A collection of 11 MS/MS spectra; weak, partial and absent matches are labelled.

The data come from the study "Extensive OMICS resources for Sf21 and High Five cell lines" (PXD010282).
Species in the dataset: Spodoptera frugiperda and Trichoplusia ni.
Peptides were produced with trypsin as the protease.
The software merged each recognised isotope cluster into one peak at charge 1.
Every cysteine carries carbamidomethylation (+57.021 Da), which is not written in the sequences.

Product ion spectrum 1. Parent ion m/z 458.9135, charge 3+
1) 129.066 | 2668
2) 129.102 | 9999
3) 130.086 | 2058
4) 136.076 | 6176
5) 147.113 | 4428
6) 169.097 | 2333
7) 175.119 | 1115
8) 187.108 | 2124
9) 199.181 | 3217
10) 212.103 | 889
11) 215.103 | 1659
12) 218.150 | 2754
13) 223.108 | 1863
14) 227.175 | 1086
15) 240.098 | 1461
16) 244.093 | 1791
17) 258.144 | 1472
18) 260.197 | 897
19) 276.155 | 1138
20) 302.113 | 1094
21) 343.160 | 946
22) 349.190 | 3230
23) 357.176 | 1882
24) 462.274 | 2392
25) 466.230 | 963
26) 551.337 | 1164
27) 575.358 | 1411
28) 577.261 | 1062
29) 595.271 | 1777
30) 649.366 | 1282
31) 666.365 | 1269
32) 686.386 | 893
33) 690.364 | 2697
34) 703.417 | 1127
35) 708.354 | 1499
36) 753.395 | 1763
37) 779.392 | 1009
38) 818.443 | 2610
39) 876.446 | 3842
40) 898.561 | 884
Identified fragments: -
Potential peptides: no reliable match

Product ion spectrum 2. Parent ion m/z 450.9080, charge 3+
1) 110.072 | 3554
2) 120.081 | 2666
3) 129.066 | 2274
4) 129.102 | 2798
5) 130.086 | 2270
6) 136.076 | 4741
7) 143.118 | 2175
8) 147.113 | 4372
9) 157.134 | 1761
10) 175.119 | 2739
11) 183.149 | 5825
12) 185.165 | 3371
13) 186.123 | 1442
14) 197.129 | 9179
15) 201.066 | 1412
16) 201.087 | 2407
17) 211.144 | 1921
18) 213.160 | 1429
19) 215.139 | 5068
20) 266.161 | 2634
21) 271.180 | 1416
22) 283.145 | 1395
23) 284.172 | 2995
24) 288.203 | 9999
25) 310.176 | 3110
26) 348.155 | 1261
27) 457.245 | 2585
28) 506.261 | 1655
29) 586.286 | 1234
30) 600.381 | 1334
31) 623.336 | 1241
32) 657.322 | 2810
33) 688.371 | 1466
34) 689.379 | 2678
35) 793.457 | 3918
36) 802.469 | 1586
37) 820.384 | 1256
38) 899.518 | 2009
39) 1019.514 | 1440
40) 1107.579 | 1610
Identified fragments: y1 147.113, y2 310.176, y9 1107.579, y1-H2O 129.102, y1-NH3 130.086, y8-NH3 1019.514, immonium Y 136.076
Potential peptides:
* RSAQALEERYK (toss-up, 50%)
* SRVNSQEAFGKK (long shot, 10%)

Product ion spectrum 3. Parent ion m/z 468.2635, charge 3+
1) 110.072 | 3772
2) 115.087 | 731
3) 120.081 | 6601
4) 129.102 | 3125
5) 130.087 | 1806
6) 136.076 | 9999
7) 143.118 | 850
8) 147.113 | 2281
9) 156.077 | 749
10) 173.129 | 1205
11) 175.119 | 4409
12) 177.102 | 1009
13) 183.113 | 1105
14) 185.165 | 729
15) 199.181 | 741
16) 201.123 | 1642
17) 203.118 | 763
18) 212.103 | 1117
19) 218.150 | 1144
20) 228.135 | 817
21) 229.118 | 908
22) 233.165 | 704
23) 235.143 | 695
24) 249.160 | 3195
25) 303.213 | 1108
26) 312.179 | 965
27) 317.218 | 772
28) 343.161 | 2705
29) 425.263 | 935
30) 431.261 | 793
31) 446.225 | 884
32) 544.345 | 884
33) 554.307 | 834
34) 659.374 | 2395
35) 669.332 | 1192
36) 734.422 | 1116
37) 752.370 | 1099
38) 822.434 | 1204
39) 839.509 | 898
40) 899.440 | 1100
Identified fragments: -
Potential peptides: no peptide assigned

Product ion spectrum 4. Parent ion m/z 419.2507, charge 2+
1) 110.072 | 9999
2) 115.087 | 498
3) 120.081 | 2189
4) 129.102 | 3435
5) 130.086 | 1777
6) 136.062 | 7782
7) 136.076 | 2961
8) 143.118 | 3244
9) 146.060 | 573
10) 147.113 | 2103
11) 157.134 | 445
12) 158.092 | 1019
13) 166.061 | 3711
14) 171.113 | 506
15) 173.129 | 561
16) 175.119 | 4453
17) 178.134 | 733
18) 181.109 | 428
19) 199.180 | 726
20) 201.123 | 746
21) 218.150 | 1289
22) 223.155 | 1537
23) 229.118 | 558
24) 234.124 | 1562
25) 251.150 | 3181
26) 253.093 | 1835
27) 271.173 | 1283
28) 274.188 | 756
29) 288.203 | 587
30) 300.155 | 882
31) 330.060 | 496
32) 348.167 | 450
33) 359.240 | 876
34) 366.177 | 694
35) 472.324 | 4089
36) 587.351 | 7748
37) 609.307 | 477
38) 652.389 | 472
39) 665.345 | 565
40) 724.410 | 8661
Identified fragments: y1 175.119, y2 288.203, y3 359.240, y4 472.324, y5 587.351, y6 724.410, b2 251.150, b3 366.177, y1-NH3 158.092, y2-NH3 271.173, b3-H2O 348.167, a2 223.155, internal DL-CO 201.123, internal DL 229.118, internal HD 253.093, internal DLA 300.155, immonium H 110.072
Potential peptides:
* IHDLALR (very likely, 95%)

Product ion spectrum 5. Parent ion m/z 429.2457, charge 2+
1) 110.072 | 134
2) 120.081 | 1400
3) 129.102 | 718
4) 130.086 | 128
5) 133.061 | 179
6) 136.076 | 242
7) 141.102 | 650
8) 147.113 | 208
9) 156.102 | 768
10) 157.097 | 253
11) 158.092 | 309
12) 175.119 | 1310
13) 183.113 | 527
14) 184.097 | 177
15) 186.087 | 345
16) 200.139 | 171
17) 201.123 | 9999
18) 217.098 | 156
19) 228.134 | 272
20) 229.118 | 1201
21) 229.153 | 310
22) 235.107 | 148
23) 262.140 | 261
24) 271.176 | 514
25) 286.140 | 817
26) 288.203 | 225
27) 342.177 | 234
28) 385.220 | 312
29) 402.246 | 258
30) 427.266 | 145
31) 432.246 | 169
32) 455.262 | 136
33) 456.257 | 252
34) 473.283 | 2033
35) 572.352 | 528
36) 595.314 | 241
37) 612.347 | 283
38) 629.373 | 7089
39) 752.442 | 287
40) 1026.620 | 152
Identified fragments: y1 175.119, y2 288.203, y3 402.246, y4 473.283, y5 572.352, y6 629.373, b2 229.118, b3 286.140, y1-NH3 158.092, y2-NH3 271.176, y3-NH3 385.220, y4-NH3 456.257, y6-NH3 612.347, a2 201.123, internal GV-CO 129.102, internal GV 157.097, internal AN 186.087, internal NI-CO 200.139, internal NI 228.134, internal GVAN 342.177
Potential peptides:
* DIGVANIR (very likely, 95%)

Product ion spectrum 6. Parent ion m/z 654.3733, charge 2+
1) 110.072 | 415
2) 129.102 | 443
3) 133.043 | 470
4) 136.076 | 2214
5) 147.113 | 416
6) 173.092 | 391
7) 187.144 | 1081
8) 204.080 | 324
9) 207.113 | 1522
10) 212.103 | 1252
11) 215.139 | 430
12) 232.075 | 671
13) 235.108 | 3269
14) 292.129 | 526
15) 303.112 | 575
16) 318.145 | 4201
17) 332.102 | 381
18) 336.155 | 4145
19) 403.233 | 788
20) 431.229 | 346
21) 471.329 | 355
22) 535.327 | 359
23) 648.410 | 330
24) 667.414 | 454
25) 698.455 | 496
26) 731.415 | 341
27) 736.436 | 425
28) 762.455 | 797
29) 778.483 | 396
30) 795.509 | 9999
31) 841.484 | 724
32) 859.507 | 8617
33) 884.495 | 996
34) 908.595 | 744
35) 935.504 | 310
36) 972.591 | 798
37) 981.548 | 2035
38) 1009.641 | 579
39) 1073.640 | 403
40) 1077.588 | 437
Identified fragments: -
Potential peptides: not identified

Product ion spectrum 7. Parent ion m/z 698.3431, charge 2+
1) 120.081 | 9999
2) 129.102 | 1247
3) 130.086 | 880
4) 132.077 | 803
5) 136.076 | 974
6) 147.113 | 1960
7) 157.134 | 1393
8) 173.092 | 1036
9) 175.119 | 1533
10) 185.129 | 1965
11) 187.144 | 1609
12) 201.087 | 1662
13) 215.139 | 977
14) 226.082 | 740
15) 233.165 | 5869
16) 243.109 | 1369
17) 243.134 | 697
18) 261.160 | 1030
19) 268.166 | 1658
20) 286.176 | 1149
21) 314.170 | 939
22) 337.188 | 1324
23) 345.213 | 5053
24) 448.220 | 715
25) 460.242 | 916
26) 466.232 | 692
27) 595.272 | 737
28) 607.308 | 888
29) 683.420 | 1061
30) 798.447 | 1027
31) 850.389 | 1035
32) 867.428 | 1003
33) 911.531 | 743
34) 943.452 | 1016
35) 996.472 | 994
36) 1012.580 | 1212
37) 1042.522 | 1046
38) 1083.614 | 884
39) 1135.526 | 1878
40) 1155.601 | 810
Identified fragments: -
Potential peptides: no confident match

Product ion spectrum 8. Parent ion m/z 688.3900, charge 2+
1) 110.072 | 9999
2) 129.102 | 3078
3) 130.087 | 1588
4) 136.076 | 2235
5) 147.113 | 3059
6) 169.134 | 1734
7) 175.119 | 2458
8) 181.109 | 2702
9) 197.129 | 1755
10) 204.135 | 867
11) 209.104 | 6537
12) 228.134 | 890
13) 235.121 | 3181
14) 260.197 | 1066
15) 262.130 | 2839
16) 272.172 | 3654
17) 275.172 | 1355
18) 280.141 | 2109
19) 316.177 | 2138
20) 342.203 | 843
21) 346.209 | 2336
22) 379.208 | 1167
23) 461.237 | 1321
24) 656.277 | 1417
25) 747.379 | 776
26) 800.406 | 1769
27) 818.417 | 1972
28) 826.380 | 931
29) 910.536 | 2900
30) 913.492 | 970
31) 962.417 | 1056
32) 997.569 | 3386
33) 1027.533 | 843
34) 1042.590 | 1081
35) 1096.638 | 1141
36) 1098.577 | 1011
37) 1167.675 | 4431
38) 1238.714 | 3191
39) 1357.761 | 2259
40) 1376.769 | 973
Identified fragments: y1 147.113, y2 260.197, y10 1042.590, y12 1238.714, b2 235.121, b7 747.379, b8 818.417, y1-H2O 129.102, y1-NH3 130.087, b3-H2O 316.177, b8-H2O 800.406, b9-H2O 913.492, b10-H2O 1027.533, b11-H2O 1098.577, immonium H 110.072
Potential peptides:
* HPVVQDAAINAIK (very likely, 95%)
Probably co-isolated: HAAVSPVLTVEPR [z=2] - y1 175.119, b2 209.104, y2 272.172, b3 280.141, b4 379.208, y8 910.536, y9 997.569, y10 1096.638, y11 1167.675

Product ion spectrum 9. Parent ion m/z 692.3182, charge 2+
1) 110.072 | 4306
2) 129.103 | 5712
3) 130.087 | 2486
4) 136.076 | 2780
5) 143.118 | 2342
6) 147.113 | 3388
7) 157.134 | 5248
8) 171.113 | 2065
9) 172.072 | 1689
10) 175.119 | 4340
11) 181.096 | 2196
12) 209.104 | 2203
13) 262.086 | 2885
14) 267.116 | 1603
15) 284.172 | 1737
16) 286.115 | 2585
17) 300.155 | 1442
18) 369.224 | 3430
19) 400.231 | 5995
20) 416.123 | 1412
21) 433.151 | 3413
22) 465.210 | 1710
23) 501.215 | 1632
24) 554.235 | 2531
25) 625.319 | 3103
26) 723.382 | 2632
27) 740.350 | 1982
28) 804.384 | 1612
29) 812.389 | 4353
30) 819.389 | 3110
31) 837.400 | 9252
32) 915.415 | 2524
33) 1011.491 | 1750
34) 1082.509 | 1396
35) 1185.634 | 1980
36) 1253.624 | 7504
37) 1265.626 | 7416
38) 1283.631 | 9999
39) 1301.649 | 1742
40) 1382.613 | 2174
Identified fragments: -
Potential peptides: unassigned

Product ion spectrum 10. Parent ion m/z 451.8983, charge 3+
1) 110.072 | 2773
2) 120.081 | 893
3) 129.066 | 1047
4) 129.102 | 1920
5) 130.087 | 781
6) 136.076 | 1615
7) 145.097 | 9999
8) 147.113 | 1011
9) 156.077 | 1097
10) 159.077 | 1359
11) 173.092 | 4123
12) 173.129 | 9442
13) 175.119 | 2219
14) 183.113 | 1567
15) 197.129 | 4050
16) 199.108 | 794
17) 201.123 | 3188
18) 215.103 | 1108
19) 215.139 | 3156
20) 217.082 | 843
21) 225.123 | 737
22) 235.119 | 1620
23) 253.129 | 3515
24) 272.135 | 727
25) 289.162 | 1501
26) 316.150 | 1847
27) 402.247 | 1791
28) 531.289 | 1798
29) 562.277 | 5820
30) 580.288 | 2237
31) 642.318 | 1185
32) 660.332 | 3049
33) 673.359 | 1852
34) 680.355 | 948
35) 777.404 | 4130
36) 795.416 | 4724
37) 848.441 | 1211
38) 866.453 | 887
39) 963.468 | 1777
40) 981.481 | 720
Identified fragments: -
Potential peptides: none found

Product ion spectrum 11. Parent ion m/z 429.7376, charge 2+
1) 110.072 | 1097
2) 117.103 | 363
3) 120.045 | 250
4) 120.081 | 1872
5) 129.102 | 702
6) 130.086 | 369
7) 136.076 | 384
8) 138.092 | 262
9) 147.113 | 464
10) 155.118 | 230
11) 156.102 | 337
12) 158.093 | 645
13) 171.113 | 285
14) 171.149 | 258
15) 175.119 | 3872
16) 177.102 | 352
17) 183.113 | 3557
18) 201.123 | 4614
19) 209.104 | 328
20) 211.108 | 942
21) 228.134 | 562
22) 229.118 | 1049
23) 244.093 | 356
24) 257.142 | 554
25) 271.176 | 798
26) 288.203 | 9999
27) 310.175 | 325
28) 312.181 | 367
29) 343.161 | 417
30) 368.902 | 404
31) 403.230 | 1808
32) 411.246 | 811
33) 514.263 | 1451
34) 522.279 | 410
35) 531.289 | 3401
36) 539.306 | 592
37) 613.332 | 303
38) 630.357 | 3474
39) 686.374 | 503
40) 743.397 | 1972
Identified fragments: y1 175.119, y2 288.203, y3 403.230, y4 531.289, y5 630.357, b2 229.118, y1-NH3 158.093, y2-NH3 271.176, y4-NH3 514.263, y4-H2O++ 257.142, y5-NH3 613.332, b2-H2O 211.108, b3-H2O 310.175, a2 201.123, internal VQ 228.134, internal QD 244.093, internal VQD 343.161
Potential peptides:
* EVVQDIR (very likely, 85%)